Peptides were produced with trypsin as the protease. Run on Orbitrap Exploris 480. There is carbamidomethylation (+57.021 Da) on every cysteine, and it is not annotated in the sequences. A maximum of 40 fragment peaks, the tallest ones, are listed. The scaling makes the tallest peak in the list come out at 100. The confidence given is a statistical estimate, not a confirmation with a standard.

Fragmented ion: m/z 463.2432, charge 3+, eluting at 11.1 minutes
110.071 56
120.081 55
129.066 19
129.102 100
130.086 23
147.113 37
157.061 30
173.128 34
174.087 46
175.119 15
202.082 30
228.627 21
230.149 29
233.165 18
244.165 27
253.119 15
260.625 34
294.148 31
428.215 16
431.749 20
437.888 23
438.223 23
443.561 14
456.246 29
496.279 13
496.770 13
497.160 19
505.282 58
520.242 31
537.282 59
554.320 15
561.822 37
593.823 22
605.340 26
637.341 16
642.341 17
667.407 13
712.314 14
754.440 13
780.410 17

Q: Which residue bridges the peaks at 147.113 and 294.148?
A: The distance between the peaks is 147.035, which fits the residue mass of methionine (M) with oxidation, 147.035.

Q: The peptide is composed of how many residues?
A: 11 residues.

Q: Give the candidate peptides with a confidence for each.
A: NSLFIRHPEM[Oxidation]K, probability 0.99

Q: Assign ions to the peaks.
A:
y1 147.113
y2 294.148
y4 520.242
y4(2+) 260.625
y8(2+) 537.282
y9(2+) 593.823
y10(2+) 637.341
b2 202.082
y1-H2O 129.102
y1-NH3 130.086
y2-CH4SO 230.149
y4-CH4SO 456.246
y4-CH4SO(2+) 228.627
y8-CH4SO(2+) 505.282
y9-CH4SO(2+) 561.822
y10-CH4SO(2+) 605.340
a2 174.087
internal-FIRH 554.320
Imm-H 110.071
Imm-F 120.081

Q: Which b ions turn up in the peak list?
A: b2.